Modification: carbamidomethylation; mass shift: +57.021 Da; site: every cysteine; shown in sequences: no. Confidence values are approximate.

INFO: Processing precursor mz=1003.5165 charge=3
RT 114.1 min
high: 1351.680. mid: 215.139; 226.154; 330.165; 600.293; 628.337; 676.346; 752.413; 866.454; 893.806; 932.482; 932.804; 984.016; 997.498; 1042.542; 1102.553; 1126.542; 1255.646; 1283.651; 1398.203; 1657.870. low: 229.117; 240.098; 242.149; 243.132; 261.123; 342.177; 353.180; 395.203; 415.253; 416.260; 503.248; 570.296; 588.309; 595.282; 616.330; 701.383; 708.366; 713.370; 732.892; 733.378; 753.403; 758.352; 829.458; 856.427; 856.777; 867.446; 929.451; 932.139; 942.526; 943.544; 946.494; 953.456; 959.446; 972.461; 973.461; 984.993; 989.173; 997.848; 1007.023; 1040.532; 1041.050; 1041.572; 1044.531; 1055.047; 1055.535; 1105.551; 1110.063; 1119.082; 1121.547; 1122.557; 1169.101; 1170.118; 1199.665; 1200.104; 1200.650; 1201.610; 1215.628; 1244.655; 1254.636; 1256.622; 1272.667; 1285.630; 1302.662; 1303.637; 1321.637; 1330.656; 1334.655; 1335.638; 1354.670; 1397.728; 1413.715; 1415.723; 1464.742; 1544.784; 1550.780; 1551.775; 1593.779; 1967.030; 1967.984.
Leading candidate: TLDIGGDKELPYLELPKEMNPFLGYR, probability 0.99
PTMs: none; Molecular formula: C138H214N32O41S; Theoretical neutral mass: 3007.5365 Da; Bond coverage: 17 of 25; Measured neutral mass: 3007.528 Da
Peak assignments:
395.203	y3+ +GYR
752.413	y6+ +PFL
866.454	y7+ +N
997.498	y8+ +M
1126.542	y9+ +E
1254.636	y10+ +K
1351.680	y11+ +P
676.346	y11++
1464.742	y12+ +L
732.892	y12++
1593.779	y13+ +E
1967.030	y16+ +PYL
984.016	y16++
1040.532	y17++ +L
1169.101	y19++ +KE
1283.651	y22++ +GGD
893.806	y23+++ +I
1397.728	y24++ +D
932.139	y24+++
215.139	b2+ +TL
330.165	b3+ +D
929.451	b9+
1042.542	b10+ +L
570.296	b11++ +P
1302.662	b12+ +Y
1415.723	b13+ +L
708.366	b13++
1544.784	b14+ +E
1657.870	b15+ +L
1334.655	y11-NH3+
1122.557	b11-NH3+
1285.630	b12-NH3+
997.848	precursor-NH3+++
226.154	PK internal
229.117	LD internal
243.132	EL internal
261.123	PY internal
503.248	ELPY internal
616.330	PYLEL internal
932.482	y24+++ isotope
1255.646	y10+ isotope

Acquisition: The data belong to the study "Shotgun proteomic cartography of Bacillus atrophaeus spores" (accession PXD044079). In terms of species, the sample is from Bacillus atrophaeus ATCC 9372. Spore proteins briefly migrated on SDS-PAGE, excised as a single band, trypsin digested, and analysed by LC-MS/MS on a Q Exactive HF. Proteolysis was carried out with trypsin. The instrument was Q Exactive HF.